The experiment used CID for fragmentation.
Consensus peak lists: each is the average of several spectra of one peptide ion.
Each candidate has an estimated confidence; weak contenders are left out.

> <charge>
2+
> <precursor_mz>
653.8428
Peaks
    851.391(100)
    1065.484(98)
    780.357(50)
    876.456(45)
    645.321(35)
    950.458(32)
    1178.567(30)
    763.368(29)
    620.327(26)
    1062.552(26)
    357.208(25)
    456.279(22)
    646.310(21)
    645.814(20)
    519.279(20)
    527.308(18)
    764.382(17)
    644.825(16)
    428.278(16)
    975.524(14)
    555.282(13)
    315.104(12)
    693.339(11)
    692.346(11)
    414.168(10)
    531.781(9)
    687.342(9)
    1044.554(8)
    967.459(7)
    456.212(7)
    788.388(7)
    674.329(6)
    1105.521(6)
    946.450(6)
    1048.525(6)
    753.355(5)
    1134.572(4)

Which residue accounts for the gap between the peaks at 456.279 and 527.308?
Subtraction gives 71.029, which matches the residue mass of alanine (A) (71.037).

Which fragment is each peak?
* 519.279 = y5
* 620.327 = y6
* 780.357 = y7
* 851.391 = y8
* 950.458 = y9
* 1065.484 = y10
* 1178.567 = y11
* 357.208 = b3
* 456.279 = b4
* 527.308 = b5
* 687.342 = b6
* 788.388 = b7
* 946.450 = b9
* 428.278 = a4
* 644.825 = prec-18(2+)
* 645.321 = prec-17(2+)
* 645.814 = prec-17(2+) M+1
* 646.310 = prec-17(2+) M+2

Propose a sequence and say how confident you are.
KIDVAC(cam)TGTVSR (99%)

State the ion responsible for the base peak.
Assignment for m/z 851.391: y8, i.e. the last 8 residues (ACTGTVSR), charge 1+.

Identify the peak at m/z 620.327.
The peak at m/z 620.327 is y6: the last 6 residues (TGTVSR), charge 1+.

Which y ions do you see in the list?
y5, y6, y7, y8, y9, y10 and y11.